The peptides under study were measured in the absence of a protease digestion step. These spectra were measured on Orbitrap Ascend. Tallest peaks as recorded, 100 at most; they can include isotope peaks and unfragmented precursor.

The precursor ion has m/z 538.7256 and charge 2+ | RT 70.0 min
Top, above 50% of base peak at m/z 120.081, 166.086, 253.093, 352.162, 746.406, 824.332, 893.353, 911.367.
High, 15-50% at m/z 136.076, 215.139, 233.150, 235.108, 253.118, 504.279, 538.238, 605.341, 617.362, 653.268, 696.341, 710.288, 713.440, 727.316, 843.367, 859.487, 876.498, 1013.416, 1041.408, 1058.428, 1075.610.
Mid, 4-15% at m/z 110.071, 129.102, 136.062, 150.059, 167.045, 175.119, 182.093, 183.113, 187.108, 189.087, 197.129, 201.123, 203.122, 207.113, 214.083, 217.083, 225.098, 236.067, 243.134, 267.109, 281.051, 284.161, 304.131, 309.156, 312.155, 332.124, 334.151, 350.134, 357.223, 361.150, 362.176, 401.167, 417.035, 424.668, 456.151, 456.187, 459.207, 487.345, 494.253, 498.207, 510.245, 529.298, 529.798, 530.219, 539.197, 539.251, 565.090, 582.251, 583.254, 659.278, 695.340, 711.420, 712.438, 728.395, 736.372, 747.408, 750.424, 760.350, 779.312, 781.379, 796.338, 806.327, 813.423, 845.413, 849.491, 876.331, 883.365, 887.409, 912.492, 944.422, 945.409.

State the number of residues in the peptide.
Peptide length = 9 residues.

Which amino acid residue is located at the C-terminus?
F = phenylalanine.

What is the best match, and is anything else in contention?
{"DHVWDGNSF": "99%"}

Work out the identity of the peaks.
b3 at 352.162, imm F at 120.081, b2 at 253.093, b7 at 824.332, y1 at 166.086, b8-18 at 893.353, b8 at 911.367, b5 at 653.268, y2 at 253.118, b6 at 710.288, int HVWD at 538.238, y2-18 at 235.108, a7 at 796.338, b7-18 at 806.327, imm H at 110.071, a8 at 883.365, b8^2 at 456.187, a2 at 225.098, b3-18 at 334.151, y3-17 at 350.134

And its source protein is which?
Peptidyl-glycine alpha-amidating monooxygenase (PAM, P19021), residues 532 to 540.

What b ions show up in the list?
b2, b3, b5, b6, b7 and b8.

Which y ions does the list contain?
y1 and y2.